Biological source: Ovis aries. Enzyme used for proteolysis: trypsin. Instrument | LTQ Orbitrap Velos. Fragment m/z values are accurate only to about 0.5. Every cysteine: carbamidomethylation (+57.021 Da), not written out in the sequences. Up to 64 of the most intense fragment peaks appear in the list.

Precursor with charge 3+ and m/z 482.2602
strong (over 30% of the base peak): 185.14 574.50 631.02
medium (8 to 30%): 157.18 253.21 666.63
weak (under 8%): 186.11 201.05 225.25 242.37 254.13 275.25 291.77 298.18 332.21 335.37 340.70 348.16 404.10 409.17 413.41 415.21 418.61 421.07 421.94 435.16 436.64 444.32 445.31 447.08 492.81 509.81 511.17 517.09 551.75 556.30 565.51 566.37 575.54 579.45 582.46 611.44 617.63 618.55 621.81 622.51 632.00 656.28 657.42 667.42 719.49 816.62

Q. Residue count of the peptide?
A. Residues: 14.

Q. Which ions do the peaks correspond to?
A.
631.02  y12(2+)
574.50  y11(2+)
185.14  b2
157.18  a2
666.63  y13(2+)
421.07  y12(3+)
621.81  y12-H2O(2+)
517.09  y10(2+)
298.18  b3
413.41  b4

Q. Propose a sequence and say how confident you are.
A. LAIDGQQHHLGGAK (confidence 99%)

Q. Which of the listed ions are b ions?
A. b2, b3 and b4.

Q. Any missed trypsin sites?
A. None present.